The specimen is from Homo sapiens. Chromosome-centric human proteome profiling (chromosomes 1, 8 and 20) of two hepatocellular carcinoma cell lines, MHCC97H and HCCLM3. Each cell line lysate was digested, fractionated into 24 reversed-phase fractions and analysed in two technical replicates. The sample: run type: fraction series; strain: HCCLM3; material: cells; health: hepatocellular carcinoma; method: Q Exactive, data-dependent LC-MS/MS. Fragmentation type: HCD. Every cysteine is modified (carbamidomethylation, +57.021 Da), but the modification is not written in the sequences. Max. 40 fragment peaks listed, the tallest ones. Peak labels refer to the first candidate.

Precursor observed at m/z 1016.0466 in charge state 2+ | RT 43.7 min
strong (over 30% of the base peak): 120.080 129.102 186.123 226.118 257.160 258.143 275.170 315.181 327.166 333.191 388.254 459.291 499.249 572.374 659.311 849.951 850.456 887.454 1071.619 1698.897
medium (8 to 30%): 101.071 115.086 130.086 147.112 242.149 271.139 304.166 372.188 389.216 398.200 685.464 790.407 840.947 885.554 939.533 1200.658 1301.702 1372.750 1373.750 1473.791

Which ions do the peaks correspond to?
147.112,y1+ +K
275.170,y2+ +Q
388.254,y3+ +L
459.291,y4+ +A
572.374,y5+ +L
685.464,y6+ +I
1071.619,y9+ +WAE
1200.658,y10+ +E
1301.702,y11+ +T
1372.750,y12+ +A
1473.791,y13+ +T
1698.897,y15+ +PQ
849.951,y15++
186.123,b2+ +GK
333.191,b3+ +F
129.102,y1-H2O+
130.086,y1-NH3+
257.160,y2-H2O+
258.143,y2-NH3+
840.947,y15-H2O++
315.181,b3-H2O+
226.118,int(PQ)
242.149,int(LQ)
327.166,int(PQT)
398.200,int(PQTA)
499.249,int(PQTAT)
101.071,imm. Q
120.080,imm. F
850.456,y15++ iso1
1373.750,y12+ iso1

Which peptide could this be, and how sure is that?
GKFPQTATEWAEILALQK
Chance of being right: 99%

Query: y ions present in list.
y1, y2, y3, y4, y5, y6, y9, y10, y11, y12, y13 and y15.

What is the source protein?
Protein Aster-A (GRAMD1A, Q96CP6), residues 654 to 671.

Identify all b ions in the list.
b2 and b3.

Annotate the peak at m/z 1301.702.
The annotation at m/z 1301.702 is y11+, which stands for the last 11 residues (TEWAEILALQK), charge 1+.